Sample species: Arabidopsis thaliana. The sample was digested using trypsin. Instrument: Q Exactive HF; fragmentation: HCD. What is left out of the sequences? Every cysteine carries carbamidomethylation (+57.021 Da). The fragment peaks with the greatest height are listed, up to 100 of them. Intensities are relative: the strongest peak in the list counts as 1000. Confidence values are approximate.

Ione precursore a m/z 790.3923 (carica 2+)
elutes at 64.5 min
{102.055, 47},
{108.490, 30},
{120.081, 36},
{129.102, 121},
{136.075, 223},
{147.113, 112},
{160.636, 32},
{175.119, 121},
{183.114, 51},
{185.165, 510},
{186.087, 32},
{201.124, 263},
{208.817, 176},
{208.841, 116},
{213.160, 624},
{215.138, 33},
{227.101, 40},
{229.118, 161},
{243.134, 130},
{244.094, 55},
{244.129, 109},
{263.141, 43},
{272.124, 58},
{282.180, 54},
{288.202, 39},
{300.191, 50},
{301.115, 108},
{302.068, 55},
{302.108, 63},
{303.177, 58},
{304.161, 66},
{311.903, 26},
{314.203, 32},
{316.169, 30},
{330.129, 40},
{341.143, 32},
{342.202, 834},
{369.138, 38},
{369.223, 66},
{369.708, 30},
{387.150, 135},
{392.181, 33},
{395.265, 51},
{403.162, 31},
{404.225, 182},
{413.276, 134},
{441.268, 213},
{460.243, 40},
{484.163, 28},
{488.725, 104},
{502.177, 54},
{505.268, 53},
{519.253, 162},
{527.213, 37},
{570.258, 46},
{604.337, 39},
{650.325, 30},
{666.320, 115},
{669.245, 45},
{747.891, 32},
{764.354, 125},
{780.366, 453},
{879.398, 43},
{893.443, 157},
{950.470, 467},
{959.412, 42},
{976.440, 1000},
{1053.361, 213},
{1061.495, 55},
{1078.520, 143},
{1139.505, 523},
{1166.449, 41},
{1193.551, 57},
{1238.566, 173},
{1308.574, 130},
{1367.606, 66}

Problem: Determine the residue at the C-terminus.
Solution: K, that is, lysine.

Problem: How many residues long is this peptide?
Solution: 13 residues in total.

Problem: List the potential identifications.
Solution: VLEVYPDNCETLK
Probability: 0.90

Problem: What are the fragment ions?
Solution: 102.055 -> Imm-E; 129.102 -> y1-H2O; 136.075 -> Imm-Y; 147.113 -> y1; 185.165 -> a2; 201.124 -> internal EV-CO; 213.160 -> b2; 215.138 -> internal TL; 229.118 -> internal EV; 243.134 -> internal LE; 263.141 -> internal VY; 314.203 -> a3; 342.202 -> b3; 392.181 -> internal EVY; 413.276 -> a4; 441.268 -> b4; 488.725 -> y8^2+; 505.268 -> internal LEVY; 570.258 -> y9^2+; 604.337 -> b5; 650.325 -> y5; 764.354 -> y6; 879.398 -> y7; 959.412 -> y8-NH3; 976.440 -> y8; 1139.505 -> y9; 1238.566 -> y10; 1367.606 -> y11

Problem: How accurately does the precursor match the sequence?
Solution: The expected m/z is 790.3873, making the error +6.4 ppm.

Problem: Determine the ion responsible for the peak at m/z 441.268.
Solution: The ion at m/z 441.268 is b4, corresponding to the first 4 residues (VLEV), charge 1+.

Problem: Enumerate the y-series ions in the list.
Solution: y1, y5, y6, y7, y8, y9, y10 and y11.

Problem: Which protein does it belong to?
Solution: Protein CTR9 homolog (VIP6, B5X0I6), residues 369 to 381 (not unique: other genes encoding it, 2).